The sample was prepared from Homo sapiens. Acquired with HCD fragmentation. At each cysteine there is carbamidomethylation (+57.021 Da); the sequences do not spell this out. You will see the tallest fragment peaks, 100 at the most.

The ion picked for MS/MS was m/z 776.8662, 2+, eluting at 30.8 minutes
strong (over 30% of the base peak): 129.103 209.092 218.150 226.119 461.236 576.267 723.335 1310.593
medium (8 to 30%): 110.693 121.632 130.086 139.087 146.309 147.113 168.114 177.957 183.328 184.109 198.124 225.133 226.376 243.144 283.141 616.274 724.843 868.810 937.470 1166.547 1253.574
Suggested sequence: NKGSNDTIFDNEAK
Match confidence: firm
Modifications: none
Chemical formula: C64H101N19O26
Explained intensity: 71%
Cleavages seen: 9 of 13
Organism: Homo sapiens
Peak assignments:
  129.10 y(1)-H2O
  130.09 y(1)-NH3
  147.11 y(1)
  218.15 y(2)
  225.13 b(2)-H2O
  226.12 b(2)-NH3
  243.14 b(2)
  283.14 b(3)-NH3
  461.24 y(4)
  576.27 y(5)
  616.27 b(6)
  723.34 y(6)
  937.47 y(8)
  1166.55 y(10)
  1253.57 y(11)
  1310.59 y(12)